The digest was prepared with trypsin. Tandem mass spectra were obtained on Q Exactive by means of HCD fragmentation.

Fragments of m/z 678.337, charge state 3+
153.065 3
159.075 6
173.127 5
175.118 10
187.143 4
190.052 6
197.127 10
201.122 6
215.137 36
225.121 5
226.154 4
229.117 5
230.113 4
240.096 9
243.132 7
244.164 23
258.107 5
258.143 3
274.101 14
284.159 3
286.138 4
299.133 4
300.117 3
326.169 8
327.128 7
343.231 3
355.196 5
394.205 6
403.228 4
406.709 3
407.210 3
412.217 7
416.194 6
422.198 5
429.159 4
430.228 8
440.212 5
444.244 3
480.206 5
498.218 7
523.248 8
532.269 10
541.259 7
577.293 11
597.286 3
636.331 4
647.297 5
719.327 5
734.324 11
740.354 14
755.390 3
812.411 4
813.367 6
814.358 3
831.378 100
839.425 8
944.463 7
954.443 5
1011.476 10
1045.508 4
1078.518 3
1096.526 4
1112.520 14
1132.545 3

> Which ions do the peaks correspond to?
y1 +R = 175.118; y3 +VE = 403.228; y4 +E = 532.269; y5 +D = 647.297; y6 +S = 734.324; y7 +P = 831.378; y7^2 = 416.194; y8 +L = 944.463; y9 +T = 1045.508; y10 +S = 1132.545; b2 +EQ = 258.107; y7-H2O = 813.367; y7-NH3 = 814.358; b2-H2O = 240.096; b3-H2O = 327.128; b4-H2O = 440.212; b5-H2O = 541.259; b7-H2O = 755.390; b8-H2O = 812.411; a2 = 230.113; int TG = 159.075; int SI-CO = 173.127; int IT-CO = 187.143; int IT-H2O = 197.127; int SI = 201.122; int IT = 215.137; int EV = 229.117; int PSD = 300.117; int PSDE = 429.159; int QSIT = 430.228

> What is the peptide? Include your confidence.
EQSITITGASTLPSDEVER - confident

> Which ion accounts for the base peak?
The ion observed at m/z 831.378 is y7. It represents the last 7 residues (PSDEVER), charge 1+.

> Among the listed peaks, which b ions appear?
b2.